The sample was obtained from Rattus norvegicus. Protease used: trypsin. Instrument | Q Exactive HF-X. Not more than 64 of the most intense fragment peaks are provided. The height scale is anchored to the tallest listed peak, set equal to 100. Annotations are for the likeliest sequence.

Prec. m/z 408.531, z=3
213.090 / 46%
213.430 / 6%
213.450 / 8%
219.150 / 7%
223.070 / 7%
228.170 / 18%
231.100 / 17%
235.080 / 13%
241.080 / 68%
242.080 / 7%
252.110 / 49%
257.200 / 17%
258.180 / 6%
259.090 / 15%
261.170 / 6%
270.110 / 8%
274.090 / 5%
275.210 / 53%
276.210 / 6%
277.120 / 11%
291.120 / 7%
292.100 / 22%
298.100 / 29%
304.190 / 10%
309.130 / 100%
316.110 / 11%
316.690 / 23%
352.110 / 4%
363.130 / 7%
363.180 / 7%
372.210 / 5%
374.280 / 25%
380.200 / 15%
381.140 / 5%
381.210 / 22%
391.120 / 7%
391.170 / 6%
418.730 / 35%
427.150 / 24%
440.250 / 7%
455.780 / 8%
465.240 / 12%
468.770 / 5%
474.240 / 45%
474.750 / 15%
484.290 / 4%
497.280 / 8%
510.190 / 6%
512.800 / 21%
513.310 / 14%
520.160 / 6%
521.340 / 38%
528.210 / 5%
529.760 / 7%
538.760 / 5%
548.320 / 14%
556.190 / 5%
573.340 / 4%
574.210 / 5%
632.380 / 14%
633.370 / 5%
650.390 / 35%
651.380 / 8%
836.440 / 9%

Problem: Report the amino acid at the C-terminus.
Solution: It is lysine (K).

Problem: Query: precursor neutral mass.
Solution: 1222.571 Da, which is the difference m/z − 1.00728 multiplied by 3.

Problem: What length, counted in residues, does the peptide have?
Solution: Residues: 10.

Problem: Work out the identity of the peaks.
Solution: [(275.210, "y2"), (374.280, "y3"), (521.340, "y4"), (650.390, "y5"), (836.440, "y7"), (418.730, "y7^2+"), (259.090, "b2"), (574.210, "b5"), (257.200, "y2-18"), (258.180, "y2-17"), (632.380, "y5-18"), (633.370, "y5-17"), (316.690, "y5-18^2+"), (381.210, "y6-18^2+"), (474.240, "y8-18^2+"), (538.760, "y9-18^2+"), (241.080, "b2-18"), (427.150, "b4-18"), (556.190, "b5-18"), (231.100, "a2"), (228.170, "int VK"), (277.120, "int EF")]

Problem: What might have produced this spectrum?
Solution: {"EEEGEEFVKK": "99%"}

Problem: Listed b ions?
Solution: b2 and b5.

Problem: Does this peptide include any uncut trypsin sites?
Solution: Missed cleavage count: 1; located after K9.

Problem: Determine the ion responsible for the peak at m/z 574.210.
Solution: Assignment for m/z 574.210: b5, i.e. the first 5 residues (EEEGE), charge 1+.